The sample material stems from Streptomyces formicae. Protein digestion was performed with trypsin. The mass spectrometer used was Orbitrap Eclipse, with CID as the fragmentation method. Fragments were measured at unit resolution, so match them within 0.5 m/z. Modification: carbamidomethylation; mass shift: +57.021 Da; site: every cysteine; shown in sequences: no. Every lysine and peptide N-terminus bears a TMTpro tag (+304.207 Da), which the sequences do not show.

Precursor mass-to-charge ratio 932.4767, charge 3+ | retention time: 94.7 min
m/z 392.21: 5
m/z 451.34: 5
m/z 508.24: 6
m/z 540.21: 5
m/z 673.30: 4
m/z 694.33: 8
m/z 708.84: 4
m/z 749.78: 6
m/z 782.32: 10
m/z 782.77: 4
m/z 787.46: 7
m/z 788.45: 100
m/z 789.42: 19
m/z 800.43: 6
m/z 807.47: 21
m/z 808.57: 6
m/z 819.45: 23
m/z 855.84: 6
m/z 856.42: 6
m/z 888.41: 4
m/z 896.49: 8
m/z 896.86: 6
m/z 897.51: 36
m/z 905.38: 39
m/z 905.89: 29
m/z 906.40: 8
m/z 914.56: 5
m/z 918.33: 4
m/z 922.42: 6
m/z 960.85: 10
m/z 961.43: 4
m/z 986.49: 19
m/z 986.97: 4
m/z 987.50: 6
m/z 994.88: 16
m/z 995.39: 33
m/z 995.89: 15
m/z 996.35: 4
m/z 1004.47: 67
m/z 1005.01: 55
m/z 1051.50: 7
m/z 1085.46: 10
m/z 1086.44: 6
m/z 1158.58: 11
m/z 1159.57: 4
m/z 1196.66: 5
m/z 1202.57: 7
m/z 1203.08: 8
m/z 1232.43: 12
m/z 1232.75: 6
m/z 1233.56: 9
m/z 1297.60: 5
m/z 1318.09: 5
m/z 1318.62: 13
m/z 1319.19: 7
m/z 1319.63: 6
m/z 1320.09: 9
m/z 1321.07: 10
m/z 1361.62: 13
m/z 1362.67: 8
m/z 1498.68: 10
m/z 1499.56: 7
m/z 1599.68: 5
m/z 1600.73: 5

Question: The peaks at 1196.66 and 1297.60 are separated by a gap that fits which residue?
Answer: Spacing 100.94 -> threonine (T), residue mass 101.05.

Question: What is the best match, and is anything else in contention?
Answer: SPLADPTPLTHEFYDIGEAVYR (very high)

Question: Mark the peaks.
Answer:
b1 392.21
y4 508.24
y6 694.33
y12^2+ 749.78
b12^2+ 782.32
b5 788.45
y13^2+ 800.43
y7 807.47
y7 iso1 808.57
y15-18^2+ 896.49
y15^2+ 905.38
y8 922.42
b7 986.49
b15^2+ 995.39
y17^2+ 1004.47
b16^2+ 1051.50
y9 1085.46
y9 iso1 1086.44
b9 1196.66
y21^2+ 1202.57
y10 1232.43
b10 1297.60
y11 1361.62
y11 iso1 1362.67
y12 1498.68
y12 iso1 1499.56
y13 1599.68
y13 iso1 1600.73

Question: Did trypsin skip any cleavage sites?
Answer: Count: 0.